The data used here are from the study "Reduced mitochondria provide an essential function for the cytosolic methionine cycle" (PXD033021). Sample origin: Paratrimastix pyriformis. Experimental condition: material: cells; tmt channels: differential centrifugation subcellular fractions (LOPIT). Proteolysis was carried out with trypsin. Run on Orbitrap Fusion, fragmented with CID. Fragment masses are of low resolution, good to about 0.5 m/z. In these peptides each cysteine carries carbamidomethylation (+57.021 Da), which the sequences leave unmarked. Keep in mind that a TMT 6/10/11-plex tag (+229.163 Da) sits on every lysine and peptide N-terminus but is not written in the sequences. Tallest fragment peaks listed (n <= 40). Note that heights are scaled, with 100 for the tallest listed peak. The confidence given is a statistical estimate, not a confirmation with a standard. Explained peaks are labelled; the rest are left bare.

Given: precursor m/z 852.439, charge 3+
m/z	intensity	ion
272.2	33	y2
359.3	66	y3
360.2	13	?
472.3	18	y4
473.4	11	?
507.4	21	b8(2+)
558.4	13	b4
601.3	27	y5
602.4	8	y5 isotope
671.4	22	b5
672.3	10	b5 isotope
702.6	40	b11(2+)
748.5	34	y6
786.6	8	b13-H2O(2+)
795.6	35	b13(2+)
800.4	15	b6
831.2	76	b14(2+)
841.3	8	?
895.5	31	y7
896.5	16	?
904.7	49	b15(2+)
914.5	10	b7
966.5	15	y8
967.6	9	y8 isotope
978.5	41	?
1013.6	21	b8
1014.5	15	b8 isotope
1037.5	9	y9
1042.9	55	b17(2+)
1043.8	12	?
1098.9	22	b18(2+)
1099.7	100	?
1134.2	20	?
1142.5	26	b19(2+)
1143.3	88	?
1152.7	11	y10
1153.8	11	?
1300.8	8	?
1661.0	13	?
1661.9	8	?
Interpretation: SAGLIENVDQFDAAFFEISPR 99%
PTMs: only the fixed ones; Calculated mass: 2554.2907 Da; Matched intensity: 67%; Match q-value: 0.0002